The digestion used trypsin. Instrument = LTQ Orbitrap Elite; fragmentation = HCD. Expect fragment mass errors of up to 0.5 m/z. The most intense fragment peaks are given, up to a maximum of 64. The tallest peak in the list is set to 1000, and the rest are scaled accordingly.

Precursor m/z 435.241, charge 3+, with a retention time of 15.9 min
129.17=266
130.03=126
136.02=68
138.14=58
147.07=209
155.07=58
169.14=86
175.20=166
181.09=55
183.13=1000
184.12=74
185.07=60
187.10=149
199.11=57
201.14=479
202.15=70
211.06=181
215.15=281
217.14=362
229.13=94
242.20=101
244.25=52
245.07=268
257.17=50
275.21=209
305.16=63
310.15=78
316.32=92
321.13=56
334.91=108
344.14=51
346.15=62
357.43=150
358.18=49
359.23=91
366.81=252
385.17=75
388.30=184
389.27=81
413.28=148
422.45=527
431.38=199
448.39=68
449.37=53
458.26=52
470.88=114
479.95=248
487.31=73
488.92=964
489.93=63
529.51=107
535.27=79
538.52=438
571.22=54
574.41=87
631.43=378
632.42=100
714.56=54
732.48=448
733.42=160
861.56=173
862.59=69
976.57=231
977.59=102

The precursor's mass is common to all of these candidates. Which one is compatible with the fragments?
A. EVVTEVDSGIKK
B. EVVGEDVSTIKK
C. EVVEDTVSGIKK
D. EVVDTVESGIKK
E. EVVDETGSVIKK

Option E, EVVDETGSVIKK. b and y ions matched in the spectrum: 8 for A, 10 for B, 12 for C, 10 for D and 17 for E.

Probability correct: 0.99
Annotated peaks: {"y2^2": 138.14, "y1": 147.07, "a2": 201.14, "b2": 229.13, "y4^2": 244.25, "y7^3": 245.07, "y2-18": 257.17, "y2": 275.21, "b3-18": 310.15, "y6^2": 316.32, "y10^3": 359.23, "y7^2": 366.81, "y3": 388.30, "y8-18^2": 422.45, "y8^2": 431.38, "y9-18^2": 479.95, "y4": 487.31, "y9^2": 488.92, "y10-18^2": 529.51, "y10^2": 538.52, "y5": 574.41, "y6": 631.43, "y6 isotope": 632.42, "y7-18": 714.56, "y7": 732.48, "y7 isotope": 733.42, "y8": 861.56, "y8 isotope": 862.59, "y9": 976.57, "y9 isotope": 977.59}